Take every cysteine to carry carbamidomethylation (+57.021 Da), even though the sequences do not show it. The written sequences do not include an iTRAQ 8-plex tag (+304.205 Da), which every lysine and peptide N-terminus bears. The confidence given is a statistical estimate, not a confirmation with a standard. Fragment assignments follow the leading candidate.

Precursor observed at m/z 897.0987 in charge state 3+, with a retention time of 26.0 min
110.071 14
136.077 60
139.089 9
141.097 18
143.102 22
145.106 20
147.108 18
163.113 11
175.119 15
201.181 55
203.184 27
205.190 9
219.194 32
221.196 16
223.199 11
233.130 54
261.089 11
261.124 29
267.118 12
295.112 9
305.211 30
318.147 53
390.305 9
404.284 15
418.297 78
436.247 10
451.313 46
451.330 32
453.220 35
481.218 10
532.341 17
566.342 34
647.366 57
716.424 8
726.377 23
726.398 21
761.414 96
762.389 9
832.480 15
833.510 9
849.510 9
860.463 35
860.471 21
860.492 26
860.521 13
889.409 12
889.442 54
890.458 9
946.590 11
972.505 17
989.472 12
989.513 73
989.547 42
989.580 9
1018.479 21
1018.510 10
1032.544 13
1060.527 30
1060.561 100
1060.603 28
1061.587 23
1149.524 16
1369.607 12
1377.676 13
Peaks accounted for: 136.08 imm(Y); 233.13 int PY-28; 261.09 int ME; 261.12 int PY; 267.12 int YM-28; 295.11 int YM; 305.21 intact tag; 318.15 int PYG; 390.31 a(1); 418.30 b(1); 451.31 y(1); 532.34 b(2); 566.34 y(2); 647.37 b(3); 726.38 y(3); 761.41 b(4); 832.48 a(5); 860.47 b(5); 889.44 y(4); 972.51 b(6)-17; 989.51 b(6); 1018.48 y(5); 1060.56 b(7); 1149.52 y(6); 1369.61 y(8); 1377.68 b(10)
Putative peptide: INDNVEAPYGYMEYCDK [99%]
PTMs: only the fixed ones; Mass error: +3.0 ppm; Share of listed intensity explained: 58%; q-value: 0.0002; Protein's organism: Arachis hypogaea; Measured neutral mass: 2688.274 Da

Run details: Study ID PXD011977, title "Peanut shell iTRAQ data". Species sampled: Arachis hypogaea. Sample conditions: run type: fraction series; material: shell; extract: high-pH reversed-phase peptide fraction; itraq channels: mixed treatment conditions. The sample was digested using trypsin. Mass spectrometer used: TripleTOF 5600.